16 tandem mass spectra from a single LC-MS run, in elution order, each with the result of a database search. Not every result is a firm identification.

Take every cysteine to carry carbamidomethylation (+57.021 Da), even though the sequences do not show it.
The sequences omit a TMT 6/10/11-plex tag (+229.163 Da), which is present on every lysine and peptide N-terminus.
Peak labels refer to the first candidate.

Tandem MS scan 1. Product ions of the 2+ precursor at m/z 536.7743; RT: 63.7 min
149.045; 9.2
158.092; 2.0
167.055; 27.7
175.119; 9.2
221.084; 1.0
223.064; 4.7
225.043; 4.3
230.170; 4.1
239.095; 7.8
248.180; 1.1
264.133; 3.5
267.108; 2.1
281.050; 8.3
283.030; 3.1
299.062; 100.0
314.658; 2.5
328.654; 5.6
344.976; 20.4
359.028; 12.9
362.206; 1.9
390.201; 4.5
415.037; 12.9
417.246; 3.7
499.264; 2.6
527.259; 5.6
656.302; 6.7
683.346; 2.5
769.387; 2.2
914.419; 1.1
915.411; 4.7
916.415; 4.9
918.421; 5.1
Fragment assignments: no assignments
Potential peptides: unidentified

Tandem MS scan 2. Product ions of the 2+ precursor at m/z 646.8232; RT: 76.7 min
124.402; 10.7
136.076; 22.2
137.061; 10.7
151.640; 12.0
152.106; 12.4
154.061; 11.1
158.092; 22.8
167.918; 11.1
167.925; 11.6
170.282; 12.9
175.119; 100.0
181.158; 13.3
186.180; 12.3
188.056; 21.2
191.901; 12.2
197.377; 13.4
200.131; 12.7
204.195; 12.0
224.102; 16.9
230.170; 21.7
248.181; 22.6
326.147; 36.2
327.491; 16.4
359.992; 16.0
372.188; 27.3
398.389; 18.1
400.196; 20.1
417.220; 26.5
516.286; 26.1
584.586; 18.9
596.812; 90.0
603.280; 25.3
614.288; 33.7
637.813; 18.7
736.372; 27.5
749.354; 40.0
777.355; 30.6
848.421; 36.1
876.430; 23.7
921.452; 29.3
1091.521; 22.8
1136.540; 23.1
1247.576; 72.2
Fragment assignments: no assignments
Potential peptides: none found

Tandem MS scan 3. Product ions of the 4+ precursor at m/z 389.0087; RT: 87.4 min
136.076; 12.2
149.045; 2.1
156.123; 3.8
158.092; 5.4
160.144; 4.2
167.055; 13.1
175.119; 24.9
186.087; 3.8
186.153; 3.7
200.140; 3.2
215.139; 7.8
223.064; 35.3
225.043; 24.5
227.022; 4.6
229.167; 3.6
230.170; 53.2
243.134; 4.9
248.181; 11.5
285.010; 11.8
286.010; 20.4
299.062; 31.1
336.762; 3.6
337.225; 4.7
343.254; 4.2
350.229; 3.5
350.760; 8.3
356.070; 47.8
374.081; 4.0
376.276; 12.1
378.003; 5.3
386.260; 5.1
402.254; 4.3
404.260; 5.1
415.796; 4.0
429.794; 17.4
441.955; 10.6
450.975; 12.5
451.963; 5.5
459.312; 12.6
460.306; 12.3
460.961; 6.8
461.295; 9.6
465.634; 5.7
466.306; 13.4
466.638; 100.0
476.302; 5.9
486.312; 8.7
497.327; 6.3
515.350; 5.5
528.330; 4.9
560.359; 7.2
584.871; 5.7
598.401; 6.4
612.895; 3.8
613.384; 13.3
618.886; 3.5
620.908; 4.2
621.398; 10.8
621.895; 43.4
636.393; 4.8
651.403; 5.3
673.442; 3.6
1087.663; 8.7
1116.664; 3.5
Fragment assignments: 175.119 [y1 +R]; 404.260 [y6³⁺]; 343.254 [b1 +I]; 350.760 [b2²⁺ +K]; 429.794 [b4²⁺ +TG]; 460.306 [b6³⁺ +YK]; 158.092 [y1-NH3]; 515.350 [y2-NH3]; 136.076 [imm(Y)]; 230.170 [tag ion]
Potential peptides:
- IKTGYKR - 40%

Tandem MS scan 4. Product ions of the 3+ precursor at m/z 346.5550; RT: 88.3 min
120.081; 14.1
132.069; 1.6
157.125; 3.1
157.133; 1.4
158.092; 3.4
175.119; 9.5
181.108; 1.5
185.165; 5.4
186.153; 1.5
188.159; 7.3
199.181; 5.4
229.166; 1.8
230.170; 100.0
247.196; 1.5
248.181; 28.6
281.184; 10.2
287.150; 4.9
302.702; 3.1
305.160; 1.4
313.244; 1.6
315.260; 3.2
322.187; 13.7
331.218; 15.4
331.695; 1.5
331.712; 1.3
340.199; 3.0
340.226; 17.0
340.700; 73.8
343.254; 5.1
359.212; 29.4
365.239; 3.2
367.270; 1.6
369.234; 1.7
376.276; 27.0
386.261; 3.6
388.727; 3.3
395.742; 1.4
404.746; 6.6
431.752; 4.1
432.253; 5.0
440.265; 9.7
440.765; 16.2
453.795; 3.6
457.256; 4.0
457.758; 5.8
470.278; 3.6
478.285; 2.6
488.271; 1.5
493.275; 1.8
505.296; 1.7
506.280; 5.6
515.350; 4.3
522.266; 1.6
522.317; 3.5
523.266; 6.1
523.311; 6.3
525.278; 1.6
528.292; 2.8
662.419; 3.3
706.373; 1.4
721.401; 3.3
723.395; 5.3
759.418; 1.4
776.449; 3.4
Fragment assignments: no assignments
Potential peptides: not identified

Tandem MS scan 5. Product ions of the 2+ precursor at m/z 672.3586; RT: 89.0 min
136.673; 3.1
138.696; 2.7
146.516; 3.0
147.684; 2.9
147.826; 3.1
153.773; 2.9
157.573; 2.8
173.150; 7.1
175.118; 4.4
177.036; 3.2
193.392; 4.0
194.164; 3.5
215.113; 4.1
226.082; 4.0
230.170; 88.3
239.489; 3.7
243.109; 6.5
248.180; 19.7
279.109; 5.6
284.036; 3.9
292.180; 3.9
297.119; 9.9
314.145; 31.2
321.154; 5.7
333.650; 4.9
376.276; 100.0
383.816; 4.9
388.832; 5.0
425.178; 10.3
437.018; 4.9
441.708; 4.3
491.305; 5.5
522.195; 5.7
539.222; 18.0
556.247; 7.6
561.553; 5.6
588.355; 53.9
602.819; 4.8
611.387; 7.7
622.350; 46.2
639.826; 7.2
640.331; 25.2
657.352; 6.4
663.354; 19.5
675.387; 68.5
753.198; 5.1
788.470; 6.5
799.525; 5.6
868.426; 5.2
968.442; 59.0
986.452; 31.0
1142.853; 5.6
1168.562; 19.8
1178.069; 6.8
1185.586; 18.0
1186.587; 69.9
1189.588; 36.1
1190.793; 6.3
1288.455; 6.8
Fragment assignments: no assignments
Potential peptides: no confident match

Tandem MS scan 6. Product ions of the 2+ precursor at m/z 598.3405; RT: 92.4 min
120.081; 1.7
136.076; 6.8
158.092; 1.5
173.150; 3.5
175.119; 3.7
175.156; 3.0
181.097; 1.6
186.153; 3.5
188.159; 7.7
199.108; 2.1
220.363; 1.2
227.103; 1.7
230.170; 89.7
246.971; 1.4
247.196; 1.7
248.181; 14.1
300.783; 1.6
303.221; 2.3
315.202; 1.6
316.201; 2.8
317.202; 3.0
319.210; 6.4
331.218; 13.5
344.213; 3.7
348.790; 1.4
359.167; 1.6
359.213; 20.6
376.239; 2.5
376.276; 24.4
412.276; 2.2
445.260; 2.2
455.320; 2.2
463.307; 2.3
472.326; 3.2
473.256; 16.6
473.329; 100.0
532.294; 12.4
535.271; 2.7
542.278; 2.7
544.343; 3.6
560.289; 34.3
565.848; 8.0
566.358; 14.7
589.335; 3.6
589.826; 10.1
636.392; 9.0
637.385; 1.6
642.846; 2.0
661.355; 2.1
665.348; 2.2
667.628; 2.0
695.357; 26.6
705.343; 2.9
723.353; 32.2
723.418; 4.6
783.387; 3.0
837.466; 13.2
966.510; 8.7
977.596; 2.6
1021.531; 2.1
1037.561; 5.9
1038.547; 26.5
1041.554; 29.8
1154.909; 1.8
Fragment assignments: 376.276 [y1 +K]; 473.329 [y2 +P]; 636.392 [y3 +Y]; 723.418 [y4 +S]; 473.256 [b3 +DGA]; 560.289 [b4 +S]; 723.353 [b5 +Y]; 455.320 [y2-H2O]; 542.278 [b4-H2O]; 705.343 [b5-H2O]; 317.202 [a1]; 445.260 [a3]; 532.294 [a4]; 695.357 [a5]; 589.335 [precursor-H2O²⁺]; 589.826 [precursor-NH3²⁺]; 136.076 [imm(Y)]; 230.170 [tag ion]
Potential peptides:
- DGASYPK - 50%

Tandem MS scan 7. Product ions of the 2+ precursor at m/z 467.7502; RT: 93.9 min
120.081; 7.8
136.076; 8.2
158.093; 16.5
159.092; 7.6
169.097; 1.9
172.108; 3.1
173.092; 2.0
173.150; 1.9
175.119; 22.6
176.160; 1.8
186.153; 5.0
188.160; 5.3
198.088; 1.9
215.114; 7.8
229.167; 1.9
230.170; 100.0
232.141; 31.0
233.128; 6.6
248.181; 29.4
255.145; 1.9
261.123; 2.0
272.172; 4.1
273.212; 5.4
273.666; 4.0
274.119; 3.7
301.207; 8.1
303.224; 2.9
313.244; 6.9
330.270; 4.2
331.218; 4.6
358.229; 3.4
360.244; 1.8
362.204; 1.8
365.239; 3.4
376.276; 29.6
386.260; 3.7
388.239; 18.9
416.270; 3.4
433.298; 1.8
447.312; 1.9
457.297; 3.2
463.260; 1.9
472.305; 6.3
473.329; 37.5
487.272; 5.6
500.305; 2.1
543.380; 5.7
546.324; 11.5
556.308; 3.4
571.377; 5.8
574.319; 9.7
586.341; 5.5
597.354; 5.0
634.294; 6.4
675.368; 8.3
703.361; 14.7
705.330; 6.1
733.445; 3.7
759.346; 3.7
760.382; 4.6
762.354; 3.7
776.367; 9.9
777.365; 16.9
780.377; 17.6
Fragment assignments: 175.119 [y1 +R]; 232.141 [y2 +G]; 634.294 [y6]; 301.207 [b1 +A]; 388.239 [b2 +S]; 703.361 [b5 +SPM]; 760.382 [b6 +G]; 158.093 [y1-NH3]; 215.114 [y2-NH3]; 273.212 [a1]; 360.244 [a2]; 675.368 [a5]; 230.170 [tag ion]
Potential peptides:
- ASSPMGR - 30%

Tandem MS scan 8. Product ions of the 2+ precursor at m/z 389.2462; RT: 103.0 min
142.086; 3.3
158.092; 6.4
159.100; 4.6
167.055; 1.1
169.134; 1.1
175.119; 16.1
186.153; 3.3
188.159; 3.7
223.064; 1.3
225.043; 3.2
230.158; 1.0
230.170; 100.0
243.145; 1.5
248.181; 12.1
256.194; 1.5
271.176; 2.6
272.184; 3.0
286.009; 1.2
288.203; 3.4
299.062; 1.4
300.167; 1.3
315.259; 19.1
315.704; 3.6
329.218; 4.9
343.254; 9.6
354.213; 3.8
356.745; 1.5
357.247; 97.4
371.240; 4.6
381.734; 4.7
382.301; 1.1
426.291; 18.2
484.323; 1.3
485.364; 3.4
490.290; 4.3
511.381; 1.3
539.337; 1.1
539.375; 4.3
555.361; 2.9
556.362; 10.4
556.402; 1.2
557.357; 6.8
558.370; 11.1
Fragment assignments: no assignments
Potential peptides: no peptide assigned

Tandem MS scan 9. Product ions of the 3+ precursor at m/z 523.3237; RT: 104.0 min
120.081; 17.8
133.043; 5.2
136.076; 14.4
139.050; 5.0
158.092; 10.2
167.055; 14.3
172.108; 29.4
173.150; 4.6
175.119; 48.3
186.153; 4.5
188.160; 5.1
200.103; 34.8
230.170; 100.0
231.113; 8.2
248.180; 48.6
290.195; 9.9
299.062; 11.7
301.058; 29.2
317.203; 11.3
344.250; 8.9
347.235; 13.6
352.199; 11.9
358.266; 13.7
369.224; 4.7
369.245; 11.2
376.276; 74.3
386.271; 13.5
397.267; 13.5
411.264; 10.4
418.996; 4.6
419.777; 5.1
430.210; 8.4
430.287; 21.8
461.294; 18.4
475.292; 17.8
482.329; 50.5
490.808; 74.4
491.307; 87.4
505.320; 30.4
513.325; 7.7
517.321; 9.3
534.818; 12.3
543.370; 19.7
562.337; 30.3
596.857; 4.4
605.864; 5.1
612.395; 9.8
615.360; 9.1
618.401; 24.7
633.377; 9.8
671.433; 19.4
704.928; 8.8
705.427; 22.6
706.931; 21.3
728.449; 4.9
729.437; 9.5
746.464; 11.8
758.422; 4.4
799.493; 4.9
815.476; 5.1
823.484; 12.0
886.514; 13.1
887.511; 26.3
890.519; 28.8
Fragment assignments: no assignments
Potential peptides: unidentified

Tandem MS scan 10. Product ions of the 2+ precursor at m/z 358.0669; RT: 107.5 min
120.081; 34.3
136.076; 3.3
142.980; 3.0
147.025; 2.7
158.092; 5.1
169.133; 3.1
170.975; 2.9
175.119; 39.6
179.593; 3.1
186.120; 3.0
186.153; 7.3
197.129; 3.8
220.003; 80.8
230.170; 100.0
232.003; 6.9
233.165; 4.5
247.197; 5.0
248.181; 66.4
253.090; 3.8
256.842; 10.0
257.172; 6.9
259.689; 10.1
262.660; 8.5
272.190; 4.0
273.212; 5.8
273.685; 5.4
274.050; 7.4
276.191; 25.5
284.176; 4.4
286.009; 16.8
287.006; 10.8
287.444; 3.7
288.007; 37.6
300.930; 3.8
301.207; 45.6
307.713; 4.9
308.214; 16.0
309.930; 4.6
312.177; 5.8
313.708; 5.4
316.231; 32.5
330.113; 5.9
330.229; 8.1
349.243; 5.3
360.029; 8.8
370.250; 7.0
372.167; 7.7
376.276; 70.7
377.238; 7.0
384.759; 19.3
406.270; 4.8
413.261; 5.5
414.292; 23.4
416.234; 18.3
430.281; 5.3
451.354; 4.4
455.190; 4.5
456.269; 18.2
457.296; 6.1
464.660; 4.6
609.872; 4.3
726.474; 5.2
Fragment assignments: no assignments
Potential peptides: no confident match

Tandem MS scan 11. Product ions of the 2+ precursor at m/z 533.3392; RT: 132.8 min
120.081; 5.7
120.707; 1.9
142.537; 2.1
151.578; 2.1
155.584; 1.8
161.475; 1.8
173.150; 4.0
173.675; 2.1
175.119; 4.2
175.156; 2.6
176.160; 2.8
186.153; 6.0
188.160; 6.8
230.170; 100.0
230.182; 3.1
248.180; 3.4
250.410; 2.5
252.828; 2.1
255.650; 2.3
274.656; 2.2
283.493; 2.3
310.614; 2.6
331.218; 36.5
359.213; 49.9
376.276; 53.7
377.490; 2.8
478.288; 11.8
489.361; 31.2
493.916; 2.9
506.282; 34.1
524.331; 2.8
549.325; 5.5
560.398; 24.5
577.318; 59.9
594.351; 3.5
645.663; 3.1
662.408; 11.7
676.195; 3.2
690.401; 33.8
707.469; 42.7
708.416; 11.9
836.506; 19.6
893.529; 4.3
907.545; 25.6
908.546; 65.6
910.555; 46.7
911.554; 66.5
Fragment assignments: no assignments
Potential peptides: none found

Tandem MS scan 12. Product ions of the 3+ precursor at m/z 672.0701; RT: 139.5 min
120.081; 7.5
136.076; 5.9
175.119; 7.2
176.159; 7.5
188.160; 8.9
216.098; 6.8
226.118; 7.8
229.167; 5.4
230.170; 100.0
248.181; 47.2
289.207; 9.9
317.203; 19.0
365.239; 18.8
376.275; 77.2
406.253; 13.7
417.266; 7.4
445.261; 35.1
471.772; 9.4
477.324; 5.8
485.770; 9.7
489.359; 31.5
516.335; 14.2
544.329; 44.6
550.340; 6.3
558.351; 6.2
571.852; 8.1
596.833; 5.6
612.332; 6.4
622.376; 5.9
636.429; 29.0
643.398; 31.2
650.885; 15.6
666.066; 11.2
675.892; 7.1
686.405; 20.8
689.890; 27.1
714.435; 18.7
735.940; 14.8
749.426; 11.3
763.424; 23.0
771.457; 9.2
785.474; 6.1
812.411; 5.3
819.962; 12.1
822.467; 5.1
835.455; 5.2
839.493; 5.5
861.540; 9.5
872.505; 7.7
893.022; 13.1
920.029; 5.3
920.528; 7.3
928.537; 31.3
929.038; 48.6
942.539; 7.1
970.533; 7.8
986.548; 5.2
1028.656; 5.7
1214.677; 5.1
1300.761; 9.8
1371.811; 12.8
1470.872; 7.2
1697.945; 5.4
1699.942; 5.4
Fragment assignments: no assignments
Potential peptides: none found

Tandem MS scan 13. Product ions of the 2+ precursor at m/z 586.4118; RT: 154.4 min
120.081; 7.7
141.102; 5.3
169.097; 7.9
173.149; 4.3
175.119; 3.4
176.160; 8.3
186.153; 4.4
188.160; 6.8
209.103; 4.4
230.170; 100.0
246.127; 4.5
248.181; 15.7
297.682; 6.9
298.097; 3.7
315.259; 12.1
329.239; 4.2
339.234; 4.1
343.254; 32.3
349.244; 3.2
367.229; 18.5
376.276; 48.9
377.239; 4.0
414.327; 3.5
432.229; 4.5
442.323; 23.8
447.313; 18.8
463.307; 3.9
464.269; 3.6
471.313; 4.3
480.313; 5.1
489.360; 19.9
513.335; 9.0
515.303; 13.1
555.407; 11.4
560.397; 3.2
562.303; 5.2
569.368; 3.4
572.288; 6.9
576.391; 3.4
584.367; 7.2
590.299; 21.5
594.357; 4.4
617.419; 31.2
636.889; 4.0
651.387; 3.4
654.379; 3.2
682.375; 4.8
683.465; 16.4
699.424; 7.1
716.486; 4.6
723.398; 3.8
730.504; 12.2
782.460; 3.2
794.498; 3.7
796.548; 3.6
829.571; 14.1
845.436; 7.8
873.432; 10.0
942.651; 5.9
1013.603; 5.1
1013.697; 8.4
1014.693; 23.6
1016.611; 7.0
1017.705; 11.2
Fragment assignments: no assignments
Potential peptides: no peptide assigned

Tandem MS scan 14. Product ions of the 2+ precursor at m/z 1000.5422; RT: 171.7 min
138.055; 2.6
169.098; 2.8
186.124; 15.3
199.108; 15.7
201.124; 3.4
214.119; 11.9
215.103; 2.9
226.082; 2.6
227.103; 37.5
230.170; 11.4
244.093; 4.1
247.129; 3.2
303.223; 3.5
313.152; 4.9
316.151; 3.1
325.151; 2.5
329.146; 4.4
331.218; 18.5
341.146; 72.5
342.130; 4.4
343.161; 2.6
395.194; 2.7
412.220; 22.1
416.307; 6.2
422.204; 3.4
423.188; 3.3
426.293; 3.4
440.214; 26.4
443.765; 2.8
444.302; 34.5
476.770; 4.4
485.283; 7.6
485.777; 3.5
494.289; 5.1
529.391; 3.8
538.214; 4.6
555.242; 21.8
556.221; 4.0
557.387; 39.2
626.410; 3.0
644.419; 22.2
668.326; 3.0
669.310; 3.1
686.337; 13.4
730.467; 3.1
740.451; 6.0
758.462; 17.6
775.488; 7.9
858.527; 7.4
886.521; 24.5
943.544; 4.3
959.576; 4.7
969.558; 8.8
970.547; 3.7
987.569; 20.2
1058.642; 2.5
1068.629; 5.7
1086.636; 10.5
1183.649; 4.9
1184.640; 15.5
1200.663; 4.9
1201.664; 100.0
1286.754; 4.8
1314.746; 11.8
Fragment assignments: no assignments
Potential peptides: no reliable match

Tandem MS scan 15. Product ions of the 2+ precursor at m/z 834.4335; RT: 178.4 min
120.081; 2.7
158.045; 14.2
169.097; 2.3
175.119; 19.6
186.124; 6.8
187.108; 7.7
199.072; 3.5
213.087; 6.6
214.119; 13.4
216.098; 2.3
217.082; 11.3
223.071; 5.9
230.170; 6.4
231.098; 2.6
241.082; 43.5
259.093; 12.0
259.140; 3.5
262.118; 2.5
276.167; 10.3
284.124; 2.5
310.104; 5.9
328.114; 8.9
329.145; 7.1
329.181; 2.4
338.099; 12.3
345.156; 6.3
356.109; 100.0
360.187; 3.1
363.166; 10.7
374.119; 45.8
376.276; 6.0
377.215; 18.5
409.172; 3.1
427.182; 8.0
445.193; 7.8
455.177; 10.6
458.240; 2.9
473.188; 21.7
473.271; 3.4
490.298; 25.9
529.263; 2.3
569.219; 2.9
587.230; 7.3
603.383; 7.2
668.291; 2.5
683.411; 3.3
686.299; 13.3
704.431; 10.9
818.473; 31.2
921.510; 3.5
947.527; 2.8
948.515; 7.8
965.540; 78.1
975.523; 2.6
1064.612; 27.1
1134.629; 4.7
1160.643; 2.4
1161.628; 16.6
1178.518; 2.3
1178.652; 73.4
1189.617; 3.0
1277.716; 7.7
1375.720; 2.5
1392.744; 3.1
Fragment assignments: no assignments
Potential peptides: unidentified

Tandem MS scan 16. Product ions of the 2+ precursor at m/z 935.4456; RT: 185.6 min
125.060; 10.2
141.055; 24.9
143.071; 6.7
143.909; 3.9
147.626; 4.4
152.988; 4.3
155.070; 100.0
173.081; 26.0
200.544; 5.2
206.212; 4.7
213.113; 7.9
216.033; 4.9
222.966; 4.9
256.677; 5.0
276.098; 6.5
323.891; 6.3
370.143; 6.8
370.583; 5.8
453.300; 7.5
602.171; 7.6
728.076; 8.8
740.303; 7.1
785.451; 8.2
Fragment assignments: no assignments
Potential peptides: none found

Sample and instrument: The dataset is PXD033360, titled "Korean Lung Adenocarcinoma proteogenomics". Sample source (organism): Homo sapiens. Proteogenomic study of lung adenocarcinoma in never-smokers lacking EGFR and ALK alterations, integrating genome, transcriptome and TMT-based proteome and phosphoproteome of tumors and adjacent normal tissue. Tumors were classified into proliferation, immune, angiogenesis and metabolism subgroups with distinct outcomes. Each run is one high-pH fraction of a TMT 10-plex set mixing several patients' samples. Experimental condition: material: lung tissue; clinical group: never-smoker lung adenocarcinoma without EGFR or ALK alteration; extract: tryptic peptides, high-pH reversed-phase fraction, global proteome; fraction: 8. For digestion, trypsin was used. The spectra come from Q Exactive, and fragmentation was by HCD.